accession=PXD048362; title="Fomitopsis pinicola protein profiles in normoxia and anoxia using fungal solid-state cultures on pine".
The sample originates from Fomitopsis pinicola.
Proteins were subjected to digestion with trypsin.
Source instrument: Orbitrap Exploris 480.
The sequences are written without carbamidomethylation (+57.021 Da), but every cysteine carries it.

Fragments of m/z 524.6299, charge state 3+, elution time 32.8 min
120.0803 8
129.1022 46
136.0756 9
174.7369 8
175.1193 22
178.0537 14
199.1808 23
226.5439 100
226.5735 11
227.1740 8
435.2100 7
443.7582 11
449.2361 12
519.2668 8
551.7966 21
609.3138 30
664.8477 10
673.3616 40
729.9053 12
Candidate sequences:
- LLKDTDEIAEIRR | confident
Elemental formula: C67H118N20O23
Intensity explained: 44%
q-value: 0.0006
Precursor neutral mass: 1570.868 Da
Residues whose order the peaks leave open: T5-D6, E7-R12
Peak labels:
175.12  y1
443.76  y7^2+
551.80  y9^2+
609.31  y10^2+
673.36  y11^2+
729.91  y12^2+
227.17  b2
664.85  y11-NH3^2+
199.18  a2